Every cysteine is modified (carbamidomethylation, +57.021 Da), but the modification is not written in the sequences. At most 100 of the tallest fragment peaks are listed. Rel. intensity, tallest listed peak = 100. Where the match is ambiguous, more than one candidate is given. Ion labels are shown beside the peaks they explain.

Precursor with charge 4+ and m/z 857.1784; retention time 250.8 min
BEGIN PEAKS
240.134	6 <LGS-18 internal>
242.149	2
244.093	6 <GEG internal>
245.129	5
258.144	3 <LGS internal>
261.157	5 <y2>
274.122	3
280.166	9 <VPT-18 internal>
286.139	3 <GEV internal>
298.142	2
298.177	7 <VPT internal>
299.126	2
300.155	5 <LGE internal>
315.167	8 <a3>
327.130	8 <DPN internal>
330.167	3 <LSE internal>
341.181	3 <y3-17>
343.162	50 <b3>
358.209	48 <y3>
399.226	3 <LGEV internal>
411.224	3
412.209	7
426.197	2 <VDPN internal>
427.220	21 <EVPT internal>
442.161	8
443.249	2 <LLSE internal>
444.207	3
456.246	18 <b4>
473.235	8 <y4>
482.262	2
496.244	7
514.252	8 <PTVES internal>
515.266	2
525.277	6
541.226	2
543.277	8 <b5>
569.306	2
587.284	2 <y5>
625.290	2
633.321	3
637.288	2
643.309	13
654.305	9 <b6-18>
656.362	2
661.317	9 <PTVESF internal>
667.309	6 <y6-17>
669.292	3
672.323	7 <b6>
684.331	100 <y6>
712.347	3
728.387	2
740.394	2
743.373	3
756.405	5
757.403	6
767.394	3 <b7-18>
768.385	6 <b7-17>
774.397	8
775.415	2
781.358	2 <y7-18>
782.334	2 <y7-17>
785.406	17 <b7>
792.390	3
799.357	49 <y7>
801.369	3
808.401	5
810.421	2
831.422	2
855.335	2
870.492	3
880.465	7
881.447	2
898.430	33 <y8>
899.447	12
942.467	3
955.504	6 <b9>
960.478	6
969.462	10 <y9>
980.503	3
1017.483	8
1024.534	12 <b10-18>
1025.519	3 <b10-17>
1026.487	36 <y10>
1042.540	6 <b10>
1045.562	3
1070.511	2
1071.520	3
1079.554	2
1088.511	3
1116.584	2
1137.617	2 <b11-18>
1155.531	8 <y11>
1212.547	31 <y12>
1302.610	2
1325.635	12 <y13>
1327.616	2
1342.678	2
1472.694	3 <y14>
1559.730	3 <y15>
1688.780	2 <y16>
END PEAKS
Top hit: NDLLSELLGSLGEVPTVESFLGEGAVDPNDPNK, probability 0.99
Calculated mass: 3424.6886 Da; Bond coverage: 22 of 32; Neutral mass: 3424.684 Da

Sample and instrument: Sample source (organism): Homo sapiens. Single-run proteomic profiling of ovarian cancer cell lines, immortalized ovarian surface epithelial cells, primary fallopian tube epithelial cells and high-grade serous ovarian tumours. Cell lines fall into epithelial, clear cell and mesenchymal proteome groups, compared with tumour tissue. Sample conditions: material: cell line; strain: OVSAHO. Peptides were generated by digestion with trypsin. Fragmentation method: HCD.